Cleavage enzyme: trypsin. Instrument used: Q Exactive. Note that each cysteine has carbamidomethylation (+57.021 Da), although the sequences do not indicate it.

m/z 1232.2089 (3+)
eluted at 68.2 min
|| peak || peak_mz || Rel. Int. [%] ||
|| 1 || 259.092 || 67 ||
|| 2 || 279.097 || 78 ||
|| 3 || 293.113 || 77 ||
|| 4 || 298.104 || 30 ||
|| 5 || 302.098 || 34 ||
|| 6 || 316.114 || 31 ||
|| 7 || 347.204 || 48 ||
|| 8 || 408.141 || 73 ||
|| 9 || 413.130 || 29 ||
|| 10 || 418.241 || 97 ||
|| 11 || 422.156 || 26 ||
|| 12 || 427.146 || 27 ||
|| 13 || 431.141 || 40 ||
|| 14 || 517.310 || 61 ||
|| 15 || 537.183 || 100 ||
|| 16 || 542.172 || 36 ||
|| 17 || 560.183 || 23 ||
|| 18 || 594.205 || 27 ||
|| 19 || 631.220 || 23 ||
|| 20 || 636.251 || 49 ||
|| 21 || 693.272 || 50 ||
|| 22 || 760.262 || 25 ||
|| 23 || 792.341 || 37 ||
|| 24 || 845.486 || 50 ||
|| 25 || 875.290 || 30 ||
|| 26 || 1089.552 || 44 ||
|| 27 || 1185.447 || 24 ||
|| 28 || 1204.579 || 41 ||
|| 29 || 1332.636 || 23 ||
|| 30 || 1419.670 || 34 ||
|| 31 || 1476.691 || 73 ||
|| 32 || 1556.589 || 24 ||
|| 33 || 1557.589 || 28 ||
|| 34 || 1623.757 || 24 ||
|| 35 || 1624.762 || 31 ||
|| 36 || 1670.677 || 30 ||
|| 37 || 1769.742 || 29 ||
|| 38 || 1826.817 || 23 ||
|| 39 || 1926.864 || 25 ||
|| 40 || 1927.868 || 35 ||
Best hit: MTDLDHNDQDEQNIVTSDFGSQDEDTQVVATAR (prob. 90%)
Calculated monoisotopic mass: 3693.5973 Da
Cleavages seen: 13 of 32
Precursor neutral mass: 3693.605 Da
Order taken from the database: M1-D10, E11-N13, I14-V15, T16-D18, E24-D25, T26-V28, T31-R33
Fragment ions:
347.204	y3+
418.241	y4+
517.310	y5+
845.486	y8+
1089.552	y10+
1204.579	y11+
1332.636	y12+
1419.670	y13+
1476.691	y14+
1623.757	y15+
1926.864	y18+
1185.447	b10+
1556.589	b13+
1557.589	b13+ M+1
1624.762	y15+ M+1
1927.868	y18+ M+1